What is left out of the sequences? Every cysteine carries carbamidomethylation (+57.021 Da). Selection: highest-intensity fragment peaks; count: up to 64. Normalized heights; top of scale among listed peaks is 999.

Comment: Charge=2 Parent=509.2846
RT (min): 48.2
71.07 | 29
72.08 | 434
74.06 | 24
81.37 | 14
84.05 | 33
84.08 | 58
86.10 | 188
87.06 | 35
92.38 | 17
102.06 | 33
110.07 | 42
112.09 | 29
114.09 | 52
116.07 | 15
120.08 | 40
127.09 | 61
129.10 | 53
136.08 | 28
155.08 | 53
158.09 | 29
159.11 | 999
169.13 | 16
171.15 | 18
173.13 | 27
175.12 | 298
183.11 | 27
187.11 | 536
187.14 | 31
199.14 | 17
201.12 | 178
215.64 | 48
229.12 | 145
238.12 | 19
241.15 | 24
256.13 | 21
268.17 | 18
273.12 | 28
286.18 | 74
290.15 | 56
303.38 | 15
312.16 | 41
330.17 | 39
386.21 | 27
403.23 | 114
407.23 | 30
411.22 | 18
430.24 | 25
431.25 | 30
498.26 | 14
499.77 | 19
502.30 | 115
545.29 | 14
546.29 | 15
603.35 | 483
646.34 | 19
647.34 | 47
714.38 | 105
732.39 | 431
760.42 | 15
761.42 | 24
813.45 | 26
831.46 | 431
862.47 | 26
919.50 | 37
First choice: SVVETVIDR
ID confidence: 0.99
Molecular formula: C43H76N12O16; Theoretical neutral mass: 1016.5502 Da; Precursor error: +4.3 ppm; Intensity explained: 84%; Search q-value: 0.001; Cleavage: one end was not made by the enzyme
Labelled peaks:
71.07 | 29 [?]
72.08 | 434 [imm. V]
74.06 | 24 [imm. T]
81.37 | 14 [?]
84.05 | 33 [imm. E-H2O]
84.08 | 58 [?]
86.10 | 188 [imm. L/I]
87.06 | 35 [?]
92.38 | 17 [?]
102.06 | 33 [imm. E]
110.07 | 42 [?]
112.09 | 29 [imm. R-NH3]
114.09 | 52 [?]
116.07 | 15 [?]
120.08 | 40 [?]
127.09 | 61 [?]
129.10 | 53 [?]
136.08 | 28 [?]
155.08 | 53 [?]
158.09 | 29 [y1-NH3]
159.11 | 999 [a2]
169.13 | 16 [?]
171.15 | 18 [int. VV-CO]
173.13 | 27 [int. TV-CO]
175.12 | 298 [y1]
183.11 | 27 [int. TV-H2O]
187.11 | 536 [b2]
187.14 | 31 [?]
199.14 | 17 [int. VV]
201.12 | 178 [int. TV]
215.64 | 48 [?]
229.12 | 145 [int. VE]
238.12 | 19 [?]
241.15 | 24 [?]
256.13 | 21 [?]
268.17 | 18 [b3-H2O]
273.12 | 28 [y2-NH3]
286.18 | 74 [b3]
290.15 | 56 [y2]
303.38 | 15 [?]
312.16 | 41 [int. VET-H2O]
330.17 | 39 [int. VET]
386.21 | 27 [y3-NH3]
403.23 | 114 [y3]
407.23 | 30 [y7-H2O 2+]
411.22 | 18 [?]
430.24 | 25 [?]
431.25 | 30 [?]
498.26 | 14 [b5-H2O]
499.77 | 19 [?]
502.30 | 115 [y4]
545.29 | 14 [?]
546.29 | 15 [?]
603.35 | 483 [y5]
646.34 | 19 [?]
647.34 | 47 [?]
714.38 | 105 [y6-H2O]
732.39 | 431 [y6]
760.42 | 15 [?]
761.42 | 24 [?]
813.45 | 26 [y7-H2O]
831.46 | 431 [y7]
862.47 | 26 [?]
919.50 | 37 [?]

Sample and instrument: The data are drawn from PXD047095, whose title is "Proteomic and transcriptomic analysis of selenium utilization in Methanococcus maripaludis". Sample organism: Methanococcus maripaludis. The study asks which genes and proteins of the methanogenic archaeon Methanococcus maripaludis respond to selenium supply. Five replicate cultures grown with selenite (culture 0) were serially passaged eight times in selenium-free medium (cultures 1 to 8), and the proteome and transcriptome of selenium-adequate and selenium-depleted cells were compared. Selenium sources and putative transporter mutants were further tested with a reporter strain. Sample conditions: strain: JJ (DSM 2067); genome: CP026606; material: cells; medium: McSe medium. Digest: trypsin. Instrument and fragmentation method: Q Exactive, HCD.